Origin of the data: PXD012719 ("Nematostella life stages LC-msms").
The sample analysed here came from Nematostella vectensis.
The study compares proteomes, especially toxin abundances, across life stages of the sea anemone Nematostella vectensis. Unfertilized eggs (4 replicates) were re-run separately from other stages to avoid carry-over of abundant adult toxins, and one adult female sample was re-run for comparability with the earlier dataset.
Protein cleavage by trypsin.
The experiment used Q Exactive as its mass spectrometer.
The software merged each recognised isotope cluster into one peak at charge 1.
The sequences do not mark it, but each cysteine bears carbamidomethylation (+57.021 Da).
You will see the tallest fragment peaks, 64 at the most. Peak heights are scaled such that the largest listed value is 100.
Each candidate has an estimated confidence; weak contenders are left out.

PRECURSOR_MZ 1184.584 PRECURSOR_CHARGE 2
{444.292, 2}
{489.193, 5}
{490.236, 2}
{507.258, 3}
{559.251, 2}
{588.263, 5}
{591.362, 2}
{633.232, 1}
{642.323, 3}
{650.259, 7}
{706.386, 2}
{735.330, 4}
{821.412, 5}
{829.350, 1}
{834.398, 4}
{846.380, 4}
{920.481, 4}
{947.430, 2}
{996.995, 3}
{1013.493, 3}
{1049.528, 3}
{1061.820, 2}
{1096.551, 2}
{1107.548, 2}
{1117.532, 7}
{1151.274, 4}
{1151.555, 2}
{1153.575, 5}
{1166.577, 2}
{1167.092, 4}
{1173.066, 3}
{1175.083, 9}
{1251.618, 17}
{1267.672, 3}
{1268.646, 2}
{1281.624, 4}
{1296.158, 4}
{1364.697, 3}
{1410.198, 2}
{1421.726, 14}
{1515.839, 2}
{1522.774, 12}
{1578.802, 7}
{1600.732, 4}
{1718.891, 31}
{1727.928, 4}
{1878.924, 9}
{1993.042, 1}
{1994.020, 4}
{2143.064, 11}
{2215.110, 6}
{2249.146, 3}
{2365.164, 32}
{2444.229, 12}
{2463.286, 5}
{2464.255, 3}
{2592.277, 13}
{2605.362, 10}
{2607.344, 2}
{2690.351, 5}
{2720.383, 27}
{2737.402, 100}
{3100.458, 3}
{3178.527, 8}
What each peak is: y_4 444.292, y_5 591.362, b_5-NH3 633.232, b_5 650.259, y_6 706.386, y_7 821.412, b_7-NH3 829.350, b_7 846.380, y_8 920.481, b_8 947.430, y_18^2+ 996.995, y_9 1049.528, b_10 1117.532, y_11 1251.618, y_12 1364.697, y_13 1421.726, y_14 1522.774, y_16 1718.891, y_17 1878.924
Peptide matches:
* VFENCPVTGITTEVDDFGVLR, 99%
Calculated monoisotopic mass: 2367.1417 Da | Share of listed intensity explained: 28% | Protein: Sarcosine dehydrogenase, mitochondrial (NEMVEDRAFT_v1g174872, A7SVT6) | Precursor neutral mass: 2367.153 Da | Order not fixed by the main ion series: V1-E3, P6-V7, G18-R21